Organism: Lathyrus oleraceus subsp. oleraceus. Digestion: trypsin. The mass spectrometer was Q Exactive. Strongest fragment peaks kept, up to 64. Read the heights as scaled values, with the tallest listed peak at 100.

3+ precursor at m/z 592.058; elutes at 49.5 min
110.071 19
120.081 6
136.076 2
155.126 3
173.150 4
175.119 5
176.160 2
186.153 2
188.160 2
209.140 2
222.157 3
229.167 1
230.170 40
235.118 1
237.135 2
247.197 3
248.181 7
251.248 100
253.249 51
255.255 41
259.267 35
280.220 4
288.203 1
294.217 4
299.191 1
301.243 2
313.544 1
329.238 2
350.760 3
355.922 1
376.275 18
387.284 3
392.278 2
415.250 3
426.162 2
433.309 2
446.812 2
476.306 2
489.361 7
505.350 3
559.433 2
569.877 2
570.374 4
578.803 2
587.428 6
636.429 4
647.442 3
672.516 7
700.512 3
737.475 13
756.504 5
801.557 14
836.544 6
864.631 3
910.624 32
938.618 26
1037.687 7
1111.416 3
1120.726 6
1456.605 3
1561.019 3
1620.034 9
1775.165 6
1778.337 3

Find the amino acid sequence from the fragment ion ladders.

The precursor appears at m/z 592.058 with charge 3+; its neutral mass is 1773.152 Da.

y ions in order from the C-terminus, measured from water plus a proton (19.018):
y1 376.275: +357.257 = K(+229.16)
y2 489.361: +113.086 = L/I
y3 636.429: +147.068 = F
y4 737.475: +101.046 = T
y5 836.544: +99.069 = V
How far from the last y ion to MH+? 937.62 = an unread stretch

b series read N-terminus first; origin at a proton (1.007):
b1 587.428: +586.421 = K(+229.16) with the terminal +229.16
b2 700.512: +113.084 = L/I
b3 801.557: +101.045 = T
b4 938.618: +137.061 = H
b5 1037.687: +99.069 = V

Assigned peptide [TMT6plex]-K[TMT6plex]LTHVTFLK[TMT6plex], theoretical mass 1773.149 Da. Note that the steps do not separate L from I.

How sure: 99%
Fragment ions: [(376.275, "y1"), (489.361, "y2"), (636.429, "y3"), (737.475, "y4"), (836.544, "y5"), (587.428, "b1"), (294.217, "b1^2+"), (700.512, "b2"), (350.760, "b2^2+"), (801.557, "b3"), (938.618, "b4"), (1037.687, "b5"), (569.877, "b6^2+"), (392.278, "b3-18^2+"), (1120.726, "b6-18"), (559.433, "a1"), (672.516, "a2"), (910.624, "a4"), (110.071, "immonium H"), (120.081, "immonium F"), (230.170, "tag ion")]